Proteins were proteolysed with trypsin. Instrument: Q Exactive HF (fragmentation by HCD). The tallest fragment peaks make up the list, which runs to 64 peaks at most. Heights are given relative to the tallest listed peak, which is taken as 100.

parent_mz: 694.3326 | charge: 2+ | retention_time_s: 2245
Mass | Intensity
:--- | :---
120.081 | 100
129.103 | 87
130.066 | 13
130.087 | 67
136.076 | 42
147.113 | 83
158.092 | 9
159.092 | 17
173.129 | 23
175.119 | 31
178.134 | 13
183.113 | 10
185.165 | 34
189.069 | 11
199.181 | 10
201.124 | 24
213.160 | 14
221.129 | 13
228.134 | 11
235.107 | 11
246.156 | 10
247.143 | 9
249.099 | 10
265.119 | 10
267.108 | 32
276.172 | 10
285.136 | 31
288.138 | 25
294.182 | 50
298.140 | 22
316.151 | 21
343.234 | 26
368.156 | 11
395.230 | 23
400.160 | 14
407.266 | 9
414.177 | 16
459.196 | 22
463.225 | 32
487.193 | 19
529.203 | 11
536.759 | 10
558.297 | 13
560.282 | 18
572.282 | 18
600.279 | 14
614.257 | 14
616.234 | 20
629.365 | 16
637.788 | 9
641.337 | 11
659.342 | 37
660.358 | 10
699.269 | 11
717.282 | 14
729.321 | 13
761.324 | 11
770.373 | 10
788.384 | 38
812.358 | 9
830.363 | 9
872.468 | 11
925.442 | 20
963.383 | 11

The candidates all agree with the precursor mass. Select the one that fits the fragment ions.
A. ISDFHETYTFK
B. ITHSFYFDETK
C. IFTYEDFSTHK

Answer: A (ISDFHETYTFK). The matched b and y ions number 14 for A, 2 for B and 2 for C.

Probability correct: 99%
Assigned peaks: 120.081 is immonium F; 129.103 is y1-H2O; 130.087 is y1-NH3; 136.076 is immonium Y; 147.113 is y1; 173.129 is a2; 183.113 is b2-H2O; 201.124 is b2; 249.099 is int HE-H2O; 265.119 is int TY; 267.108 is int HE; 276.172 is y2-H2O; 285.136 is int FH; 294.182 is y2; 298.140 is b3-H2O; 316.151 is b3; 368.156 is int HET; 395.230 is y3; 400.160 is int DFH; 414.177 is int FHE; 487.193 is int SDFH; 529.203 is int DFHE; 536.759 is y8^2; 558.297 is y4; 572.282 is a5; 600.279 is b5; 637.788 is y10^2; 641.337 is y5-H2O; 659.342 is y5; 729.321 is b6; 770.373 is y6-H2O; 788.384 is y6; 812.358 is b7-H2O; 830.363 is b7; 925.442 is y7